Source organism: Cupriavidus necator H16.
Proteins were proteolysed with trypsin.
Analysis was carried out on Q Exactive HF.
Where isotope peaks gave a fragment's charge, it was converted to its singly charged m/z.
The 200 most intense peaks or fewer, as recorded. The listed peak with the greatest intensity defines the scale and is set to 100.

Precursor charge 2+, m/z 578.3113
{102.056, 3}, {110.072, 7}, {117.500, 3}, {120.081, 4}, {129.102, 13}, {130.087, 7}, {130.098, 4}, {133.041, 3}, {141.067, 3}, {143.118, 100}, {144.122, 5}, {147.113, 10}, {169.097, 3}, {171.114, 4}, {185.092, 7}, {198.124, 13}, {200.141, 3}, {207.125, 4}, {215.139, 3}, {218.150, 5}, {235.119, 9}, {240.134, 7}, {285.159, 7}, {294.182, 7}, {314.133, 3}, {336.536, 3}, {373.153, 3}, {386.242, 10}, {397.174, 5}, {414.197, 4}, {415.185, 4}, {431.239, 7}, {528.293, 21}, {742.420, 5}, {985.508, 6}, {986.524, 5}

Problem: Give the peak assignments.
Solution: 147.11 y1+, 294.18 y2+, 431.24 y3+, 528.29 y4+, 742.42 y6+, 985.51 y8+, 171.11 b1+, 285.16 b2+, 414.20 b3+, 129.10 y1-H2O+, 130.09 y1-NH3+, 397.17 b3-NH3+, 143.12 a1+, 207.13 int PH-CO, 215.14 int LT, 235.12 int PH, 102.06 Imm-E, 110.07 Imm-H, 120.08 Imm-F, 144.12 a1+ 13C

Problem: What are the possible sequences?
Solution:
- [Carbamidomethyl]-INELTPHFK - 0.90

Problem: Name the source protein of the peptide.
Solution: Small ribosomal subunit protein uS15 (rpsO, Q0KCT5), residues 36 to 44.

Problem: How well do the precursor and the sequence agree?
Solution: We calculate m/z 578.3115, so the error is -0.3 ppm.

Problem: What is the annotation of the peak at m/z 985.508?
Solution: mz=985.508; ion=y8+; description=the last 8 residues (NELTPHFK), charge 1+

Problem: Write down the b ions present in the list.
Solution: b1, b2 and b3.